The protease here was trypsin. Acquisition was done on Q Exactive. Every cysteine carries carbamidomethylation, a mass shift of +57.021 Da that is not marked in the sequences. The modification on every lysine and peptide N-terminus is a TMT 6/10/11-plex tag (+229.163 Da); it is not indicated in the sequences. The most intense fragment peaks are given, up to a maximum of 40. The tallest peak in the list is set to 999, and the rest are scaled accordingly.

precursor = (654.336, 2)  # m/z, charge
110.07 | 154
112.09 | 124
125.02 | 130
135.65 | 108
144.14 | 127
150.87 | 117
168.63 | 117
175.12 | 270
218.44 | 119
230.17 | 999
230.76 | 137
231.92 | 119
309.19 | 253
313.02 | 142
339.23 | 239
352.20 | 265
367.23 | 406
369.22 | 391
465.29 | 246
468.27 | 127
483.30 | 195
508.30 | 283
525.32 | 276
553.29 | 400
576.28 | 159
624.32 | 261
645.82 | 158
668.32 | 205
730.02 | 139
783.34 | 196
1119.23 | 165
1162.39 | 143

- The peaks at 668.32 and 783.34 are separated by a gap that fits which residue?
  Gap of 115.02 observed, consistent with residue mass 115.03 for aspartate (D).

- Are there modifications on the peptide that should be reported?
  No, none to report.

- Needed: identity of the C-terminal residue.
  Residue: arginine (R).

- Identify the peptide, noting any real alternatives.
  HADDDRPPR [99%]

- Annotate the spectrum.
  - Imm-H, 110.07
- Imm-R-NH3, 112.09
- y(1), 175.12
- cleaved tag, 230.17
- a(1), 339.23
- y(3)-NH3, 352.20
- b(1), 367.23
- y(3), 369.22
- y(4)-NH3, 508.30
- y(4), 525.32
- b(3), 553.29
- precursor-NH3++, 645.82
- b(4), 668.32
- b(5), 783.34

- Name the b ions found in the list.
  b1, b3, b4 and b5.

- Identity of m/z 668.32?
  m/z 668.32 is due to b(4), that is, the first 4 residues (HADD), charge 1+.

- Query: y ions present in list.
  y1, y3 and y4.